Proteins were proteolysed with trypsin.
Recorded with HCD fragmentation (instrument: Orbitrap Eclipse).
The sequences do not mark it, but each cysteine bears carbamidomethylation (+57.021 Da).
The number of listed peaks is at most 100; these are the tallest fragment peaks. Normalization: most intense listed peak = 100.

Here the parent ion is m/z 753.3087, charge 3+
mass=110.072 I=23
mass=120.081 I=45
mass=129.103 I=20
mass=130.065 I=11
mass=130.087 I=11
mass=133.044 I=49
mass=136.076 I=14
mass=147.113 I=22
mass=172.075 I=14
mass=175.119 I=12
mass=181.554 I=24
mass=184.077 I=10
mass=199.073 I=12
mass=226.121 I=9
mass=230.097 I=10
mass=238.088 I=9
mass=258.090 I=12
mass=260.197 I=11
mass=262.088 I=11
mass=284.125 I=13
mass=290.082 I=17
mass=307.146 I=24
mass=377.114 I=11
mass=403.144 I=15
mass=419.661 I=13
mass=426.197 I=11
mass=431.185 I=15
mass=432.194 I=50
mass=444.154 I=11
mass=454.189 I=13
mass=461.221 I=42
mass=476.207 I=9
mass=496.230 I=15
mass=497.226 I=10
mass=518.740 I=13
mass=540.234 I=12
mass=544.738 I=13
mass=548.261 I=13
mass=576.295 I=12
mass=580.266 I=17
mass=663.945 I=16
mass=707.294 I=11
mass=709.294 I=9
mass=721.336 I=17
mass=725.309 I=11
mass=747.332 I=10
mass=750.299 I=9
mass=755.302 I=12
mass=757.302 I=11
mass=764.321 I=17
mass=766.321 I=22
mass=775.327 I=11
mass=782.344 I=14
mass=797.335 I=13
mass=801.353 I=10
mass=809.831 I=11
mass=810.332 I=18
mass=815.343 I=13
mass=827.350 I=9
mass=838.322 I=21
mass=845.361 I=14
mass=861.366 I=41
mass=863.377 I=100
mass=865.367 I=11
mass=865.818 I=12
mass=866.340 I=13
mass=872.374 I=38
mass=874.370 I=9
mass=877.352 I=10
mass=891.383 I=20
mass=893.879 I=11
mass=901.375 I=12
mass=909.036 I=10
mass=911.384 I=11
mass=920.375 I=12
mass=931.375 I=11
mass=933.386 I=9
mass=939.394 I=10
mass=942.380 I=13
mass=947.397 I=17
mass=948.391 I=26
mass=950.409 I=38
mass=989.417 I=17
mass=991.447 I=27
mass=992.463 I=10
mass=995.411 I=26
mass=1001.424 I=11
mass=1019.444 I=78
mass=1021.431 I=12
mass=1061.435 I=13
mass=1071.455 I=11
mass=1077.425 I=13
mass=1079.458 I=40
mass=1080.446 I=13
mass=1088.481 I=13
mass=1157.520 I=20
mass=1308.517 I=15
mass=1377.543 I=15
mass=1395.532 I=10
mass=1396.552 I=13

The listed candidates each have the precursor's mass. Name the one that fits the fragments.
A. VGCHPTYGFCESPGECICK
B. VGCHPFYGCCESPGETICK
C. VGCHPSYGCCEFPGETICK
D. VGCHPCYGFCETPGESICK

The peptide is VGCHPTYGFCESPGECICK (A). b and y ions matched to peaks: 17 for A, 5 for B, 3 for C and 3 for D.

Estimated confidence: very strong, 99%
Fragment ions: imm H = 110.072, imm F = 120.081, a2+ = 129.103, y1-NH3+ = 130.087, imm C(cam) = 133.044, imm Y = 136.076, y1+ = 147.113, internal CE-CO = 262.088, internal PGE = 284.125, internal CE = 290.082, y2+ = 307.146, internal CES = 377.114, y7++ = 432.194, internal PGEC = 444.154, b4+ = 454.189, y9++ = 540.234, y4+ = 580.266, y5+ = 709.294, y6+ = 766.321, b14++ = 775.327, b7-H2O+ = 797.335, b7+ = 815.343, y7-H2O+ = 845.361, y7+ = 863.377, b8+ = 872.374, y15-H2O++ = 893.879, y8-NH3+ = 933.386, y8+ = 950.409, a9+ = 991.447, b9-H2O+ = 1001.424, b9+ = 1019.444, y9-H2O+ = 1061.435, y9+ = 1079.458, b11+ = 1308.517, b12-H2O+ = 1377.543, b12+ = 1395.532